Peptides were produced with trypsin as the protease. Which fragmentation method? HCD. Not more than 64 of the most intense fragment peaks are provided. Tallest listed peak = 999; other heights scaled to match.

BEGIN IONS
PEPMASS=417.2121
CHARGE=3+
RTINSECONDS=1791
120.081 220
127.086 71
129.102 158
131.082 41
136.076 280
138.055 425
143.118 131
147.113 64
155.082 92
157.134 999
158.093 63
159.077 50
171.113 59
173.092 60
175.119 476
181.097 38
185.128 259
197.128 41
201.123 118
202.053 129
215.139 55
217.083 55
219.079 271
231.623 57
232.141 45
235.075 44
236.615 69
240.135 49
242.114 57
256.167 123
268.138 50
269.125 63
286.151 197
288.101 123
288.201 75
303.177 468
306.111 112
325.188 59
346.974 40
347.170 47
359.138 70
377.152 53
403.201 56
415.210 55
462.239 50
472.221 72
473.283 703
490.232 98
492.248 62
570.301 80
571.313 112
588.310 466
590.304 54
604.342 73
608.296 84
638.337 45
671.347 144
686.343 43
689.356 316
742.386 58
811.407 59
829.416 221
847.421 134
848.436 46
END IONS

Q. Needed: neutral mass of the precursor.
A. 1248.614 Da = 3 × (m/z − 1.00728).

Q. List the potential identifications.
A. AIAM[+15.9949]SATDGLQR
Est. probability: 99%

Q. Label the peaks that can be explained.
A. 131.08: internal-SA-CO, 143.12: internal-GL-CO, 155.08: internal-AT-H2O, 157.13: a2, 158.09: y1-NH3, 159.08: internal-SA, 171.11: internal-GL, 173.09: internal-AT, 175.12: y1, 185.13: b2, 217.08: internal-TD, 219.08: internal-AM[+15.9949], 235.08: internal-M[+15.9949]S, 256.17: b3, 286.15: y2-NH3, 288.10: internal-AM[+15.9949]S-H2O, 303.18: y2, 306.11: internal-AM[+15.9949]S, 403.20: b4, 415.21: y8-H2O^2, 462.24: a5, 472.22: b5-H2O, 473.28: y4, 490.23: b5, 570.30: y5-H2O, 588.31: y5, 671.35: y6-H2O, 689.36: y6, 742.39: y7-H2O, 829.42: y8-H2O, 847.42: y8

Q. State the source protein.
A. ATP synthase subunit beta, chloroplastic (atpB, A0A0R6M916, Undaria pinnatifida), residues 65 to 76 (not unique: other genes encoding it, 2).

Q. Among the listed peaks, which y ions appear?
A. y1, y2, y4, y5, y6 and y8.

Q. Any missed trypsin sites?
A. None.